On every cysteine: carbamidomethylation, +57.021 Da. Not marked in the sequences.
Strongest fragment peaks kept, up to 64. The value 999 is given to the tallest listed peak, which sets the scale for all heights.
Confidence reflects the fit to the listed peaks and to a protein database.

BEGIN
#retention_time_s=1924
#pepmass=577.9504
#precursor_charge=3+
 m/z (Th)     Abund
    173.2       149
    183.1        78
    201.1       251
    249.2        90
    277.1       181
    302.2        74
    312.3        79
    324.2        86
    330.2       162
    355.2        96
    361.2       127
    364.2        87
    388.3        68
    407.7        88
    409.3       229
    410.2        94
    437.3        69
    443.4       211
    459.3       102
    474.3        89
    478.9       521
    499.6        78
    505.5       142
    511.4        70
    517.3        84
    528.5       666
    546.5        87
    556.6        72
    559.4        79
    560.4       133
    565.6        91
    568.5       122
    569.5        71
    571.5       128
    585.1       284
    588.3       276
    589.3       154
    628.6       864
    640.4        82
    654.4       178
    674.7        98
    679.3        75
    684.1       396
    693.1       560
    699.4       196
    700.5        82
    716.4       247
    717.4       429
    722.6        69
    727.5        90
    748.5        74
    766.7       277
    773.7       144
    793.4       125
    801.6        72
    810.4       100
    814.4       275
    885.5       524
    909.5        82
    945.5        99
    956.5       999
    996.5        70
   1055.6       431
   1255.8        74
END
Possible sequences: {"EAFESLVAACHEAGIK": 0.99}
Mods: only the fixed ones; Calculated mass: 1730.8298 Da; Mass error: -0.2 ppm; Cleavages seen: 11 of 15; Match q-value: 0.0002; Precursor neutral mass: 1730.829 Da; Stretches of unproven order: E1-A2, A13-K16
Annotation: a2 (173.2); b2-H2O (183.1); b2 (201.1); b3-H2O (330.2); y4 (388.3); y7^2 (407.7); y8^2 (443.4); y9^2 (478.9); y14^3 (511.4); y5 (517.3); y10^2 (528.5); y11^2 (585.1); y12^2 (628.6); y6 (654.4); y13-H2O^2 (684.1); y13^2 (693.1); b13-H2O^2 (699.4); y14^2 (766.7); y7 (814.4); y8 (885.5); y9 (956.5); y10 (1055.6); y12 (1255.8)

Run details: Conditions of this sample: run type: fraction series; organism: Candidatus Nanohaloarchaeum antarcticus with Halorubrum lacusprofundi (enrichment co-culture); material: cells (whole cell protein extract); extract: SDS-PAGE gel slice, in-gel trypsin digest; fraction: gel slice 95-175 kDa. Proteolysis: trypsin. The instrument used was Orbitrap Fusion Lumos. Low-resolution MS/MS; allow 0.5 m/z on fragment masses.